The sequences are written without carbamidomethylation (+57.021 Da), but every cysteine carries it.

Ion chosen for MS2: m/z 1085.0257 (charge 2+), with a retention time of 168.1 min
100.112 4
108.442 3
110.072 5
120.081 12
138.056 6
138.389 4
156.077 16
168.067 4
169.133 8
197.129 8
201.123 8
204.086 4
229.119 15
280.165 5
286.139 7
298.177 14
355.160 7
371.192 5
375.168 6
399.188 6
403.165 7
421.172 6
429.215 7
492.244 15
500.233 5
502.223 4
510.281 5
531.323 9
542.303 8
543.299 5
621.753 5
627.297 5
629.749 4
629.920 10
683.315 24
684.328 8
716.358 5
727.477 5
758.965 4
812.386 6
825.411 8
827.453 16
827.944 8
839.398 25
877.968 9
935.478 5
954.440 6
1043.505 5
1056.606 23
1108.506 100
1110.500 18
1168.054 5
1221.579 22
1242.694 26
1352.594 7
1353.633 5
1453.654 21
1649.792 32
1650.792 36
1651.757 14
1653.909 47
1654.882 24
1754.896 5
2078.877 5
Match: VEGSFPVTMLPGDGVGPELMH - secure, 99%
PTMs: none
Elemental formula: C96H149N23O30S2
Calculated monoisotopic mass: 2168.0282 Da
Mass error: +4.0 ppm
Bond coverage: 10 of 20
Protein match: Isocitrate dehydrogenase [NAD] subunit beta, mitochondrial (IDH3B, O43837)
Residues: 45-65
Explained peaks: 110.072 imm(H); 120.081 imm(F); 156.077 y1; 169.133 internal PV-CO; 197.129 internal PV; 201.123 a2; 229.119 b2; 280.165 internal PVT-H2O; 286.139 b3; 298.177 internal PVT; 355.160 b4-H2O; 421.172 internal EGSF; 429.215 internal PVTM; 502.223 b5-H2O; 542.303 internal PVTML; 683.315 y6; 716.358 b7; 825.411 y16++; 839.398 y8; 954.440 y9; 1043.505 b10-H2O; 1108.506 y11; 1221.579 y12; 1453.654 y14; 1649.792 y16; 1650.792 y16 isotope

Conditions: The sample was obtained from Homo sapiens. Experimental condition: material: formalin-fixed paraffin-embedded tumor tissue; clinical group: diffuse large B-cell lymphoma; mixed: patient tumor and super-SILAC cell line standard; extract: tryptic peptides, strong anion exchange fractionation. Peptide fragmentation: HCD.